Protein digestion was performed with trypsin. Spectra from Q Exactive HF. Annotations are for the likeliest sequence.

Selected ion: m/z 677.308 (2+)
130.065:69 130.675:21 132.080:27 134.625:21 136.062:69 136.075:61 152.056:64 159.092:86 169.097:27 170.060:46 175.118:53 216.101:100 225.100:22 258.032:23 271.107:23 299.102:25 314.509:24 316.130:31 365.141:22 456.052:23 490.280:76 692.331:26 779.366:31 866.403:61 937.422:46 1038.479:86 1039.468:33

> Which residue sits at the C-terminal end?
The residue is arginine (R).

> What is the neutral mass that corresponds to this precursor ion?
Subtract 1.00728 from the m/z and multiply the result by 2: 1352.601 Da.

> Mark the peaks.
Imm-W = 159.092 | y10 = 1038.479 | y4 = 490.280 | y8 = 866.403 | y1 = 175.118 | y9 = 937.422 | b2 = 316.130 | y7 = 779.366 | y6 = 692.331

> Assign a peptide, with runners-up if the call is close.
WETASSSDVICR
Conf.: 99%

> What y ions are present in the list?
y1, y4, y6, y7, y8, y9 and y10.

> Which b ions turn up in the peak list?
b2.

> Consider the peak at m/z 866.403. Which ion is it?
The ion y8 gives the peak at m/z 866.403; it corresponds to the last 8 residues (SSSDVICR), charge 1+.

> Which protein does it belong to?
Membrane-anchored cell surface protein (PROFUN_13297, A0A2P6N4Q1, Planoprotostelium fungivorum), residues 1514 to 1525.